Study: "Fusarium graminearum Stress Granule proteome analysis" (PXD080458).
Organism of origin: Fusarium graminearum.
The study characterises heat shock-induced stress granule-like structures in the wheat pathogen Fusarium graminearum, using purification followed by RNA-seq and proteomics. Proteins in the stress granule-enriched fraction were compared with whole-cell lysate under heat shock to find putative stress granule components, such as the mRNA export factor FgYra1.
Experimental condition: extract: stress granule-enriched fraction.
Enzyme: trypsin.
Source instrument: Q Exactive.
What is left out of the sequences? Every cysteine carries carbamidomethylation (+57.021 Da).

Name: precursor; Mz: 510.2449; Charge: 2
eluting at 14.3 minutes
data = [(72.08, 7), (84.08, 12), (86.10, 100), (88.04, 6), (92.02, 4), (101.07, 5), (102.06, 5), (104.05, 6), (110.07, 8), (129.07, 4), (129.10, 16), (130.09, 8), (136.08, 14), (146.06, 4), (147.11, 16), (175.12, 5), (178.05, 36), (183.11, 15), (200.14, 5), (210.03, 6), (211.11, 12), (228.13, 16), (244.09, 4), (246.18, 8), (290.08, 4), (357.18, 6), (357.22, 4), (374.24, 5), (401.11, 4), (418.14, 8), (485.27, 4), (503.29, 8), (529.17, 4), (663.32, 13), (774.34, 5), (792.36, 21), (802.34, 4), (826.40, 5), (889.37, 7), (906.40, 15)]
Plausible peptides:
- LNECEQVK (prob. 99%)
PTMs: only the fixed ones
Molecular formula: C41H70N12O16S
Calculated monoisotopic mass: 1018.4753 Da
Mass error: -0.1 ppm
Bond coverage: 7 of 7
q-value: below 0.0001
Matched peaks: 86.10 (Imm-L/I), 792.36 (y6), 129.10 (y1-H2O), 147.11 (y1), 228.13 (b2), 906.40 (y7), 663.32 (y5), 84.08 (Imm-K-NH3), 211.11 (b2-NH3), 130.09 (y1-NH3), 503.29 (y4), 418.14 (internal CEQ), 246.18 (y2), 889.37 (y7-NH3), 72.08 (Imm-V), 357.18 (b3), 774.34 (y6-H2O), 101.07 (Imm-Q), 200.14 (a2), 374.24 (y3), 102.06 (Imm-E), 244.09 (internal NE), 290.08 (internal EC), 357.22 (y3-NH3), 485.27 (y4-H2O)